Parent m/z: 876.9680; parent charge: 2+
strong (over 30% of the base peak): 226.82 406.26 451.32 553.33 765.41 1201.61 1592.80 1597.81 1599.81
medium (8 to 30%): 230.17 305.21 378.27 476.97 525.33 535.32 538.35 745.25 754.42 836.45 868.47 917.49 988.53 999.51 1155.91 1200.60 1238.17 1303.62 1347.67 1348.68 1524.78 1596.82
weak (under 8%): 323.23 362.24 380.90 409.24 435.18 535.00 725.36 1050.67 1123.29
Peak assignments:
ion	m/z
intact tag	305.21
a1	378.27
b1	406.26
y1	451.32
a2	525.33
b2-H2O	535.32
y2	538.35
b2	553.33
y4	754.42
b4	765.41
b5	836.45
y5	917.49
y6	988.53
b6	999.51
y8	1200.60
y9	1347.67
y9 13C	1348.68
Putative peptide: (+304.21)-TFPDAYSESK(+304.21)
Confidence: very high
Modifications: a TMTpro tag on the N-terminus and a TMTpro tag on K10
Mass error: -0.7 ppm
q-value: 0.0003
Residues whose order the peaks leave open: P3-D4, S7-E8

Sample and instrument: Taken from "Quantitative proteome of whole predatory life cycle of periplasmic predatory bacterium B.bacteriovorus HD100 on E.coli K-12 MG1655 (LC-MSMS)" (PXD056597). The sample was obtained from Bdellovibrio bacteriovorus HD100. The sample: strain: HD100 and K-12 MG1655; material: cell pellet; genotype: wild type; medium: Ca/HEPES buffer. The protein sample was treated with trypsin for digestion. The spectra were recorded on Orbitrap Fusion Lumos.